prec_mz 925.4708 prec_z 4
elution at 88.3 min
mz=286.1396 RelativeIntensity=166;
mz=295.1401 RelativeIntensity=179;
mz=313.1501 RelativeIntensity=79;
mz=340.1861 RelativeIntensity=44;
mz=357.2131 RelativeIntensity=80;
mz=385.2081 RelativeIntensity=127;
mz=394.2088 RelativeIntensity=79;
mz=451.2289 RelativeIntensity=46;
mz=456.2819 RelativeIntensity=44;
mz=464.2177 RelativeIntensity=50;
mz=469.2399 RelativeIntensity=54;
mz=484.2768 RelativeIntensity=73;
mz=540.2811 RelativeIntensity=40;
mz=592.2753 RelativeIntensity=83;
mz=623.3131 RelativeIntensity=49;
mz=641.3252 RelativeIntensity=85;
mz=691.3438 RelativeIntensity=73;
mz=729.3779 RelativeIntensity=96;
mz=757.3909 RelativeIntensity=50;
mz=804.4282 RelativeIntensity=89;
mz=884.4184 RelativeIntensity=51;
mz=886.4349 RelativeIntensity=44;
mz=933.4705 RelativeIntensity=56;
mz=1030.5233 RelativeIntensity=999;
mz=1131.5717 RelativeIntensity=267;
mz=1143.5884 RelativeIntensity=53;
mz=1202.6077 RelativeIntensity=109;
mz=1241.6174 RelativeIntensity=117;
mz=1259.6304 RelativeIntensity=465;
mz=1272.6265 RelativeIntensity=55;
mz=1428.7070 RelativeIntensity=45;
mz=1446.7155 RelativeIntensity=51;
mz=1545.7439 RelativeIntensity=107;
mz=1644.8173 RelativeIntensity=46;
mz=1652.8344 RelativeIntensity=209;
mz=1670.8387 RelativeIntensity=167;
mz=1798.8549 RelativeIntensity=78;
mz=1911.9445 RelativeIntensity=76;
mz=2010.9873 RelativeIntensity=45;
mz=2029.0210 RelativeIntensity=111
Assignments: 286.1396 b_3, 313.1501 int(PGAS), 340.1861 int(PEL), 357.2131 a_4, 385.2081 b_4, 394.2088 y_7-NH3^2, 456.2819 a_5, 464.2177 y_4, 469.2399 int(PGASVG), 484.2768 b_5, 592.2753 y_5, 691.3438 y_6, 757.3909 b_7, 804.4282 y_7, 886.4349 b_8, 933.4705 y_8, 1030.5233 y_9, 1131.5717 y_10, 1202.6077 y_11, 1241.6174 y_12-H2O, 1259.6304 y_12, 1428.7070 y_14-NH3, 1652.8344 y_17-H2O, 1670.8387 y_17, 1798.8549 b_17-H2O, 1911.9445 b_18-H2O, 2010.9873 b_19-H2O, 2029.0210 b_19
Rank 1: GLDVVC[Carbamidomethyl]IEATEIKEDGSIVPGASVGATPELVQMADK
Confidence: 90%
Close rivals: none found
PTMs: carbamidomethylation on C6; Chemical formula: C158H264N40O57S2; Mass error: +3.0 ppm; Bond coverage: 15 of 35; Species: Sordaria macrospora; Neutral mass: 3697.854 Da

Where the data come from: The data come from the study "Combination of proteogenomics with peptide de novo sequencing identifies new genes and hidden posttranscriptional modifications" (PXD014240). Sample origin: Sordaria macrospora. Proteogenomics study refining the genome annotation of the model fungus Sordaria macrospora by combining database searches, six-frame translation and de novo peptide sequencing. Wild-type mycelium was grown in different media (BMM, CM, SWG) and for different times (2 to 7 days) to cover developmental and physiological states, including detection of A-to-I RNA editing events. Sample details: strain: R19027 (wild type); genotype: wild type; genome: PRJNA391581; material: mycelium; time: 7 days; medium: BMM liquid medium; method: trypsin digestion, pH 8. Enzyme used for proteolysis: trypsin.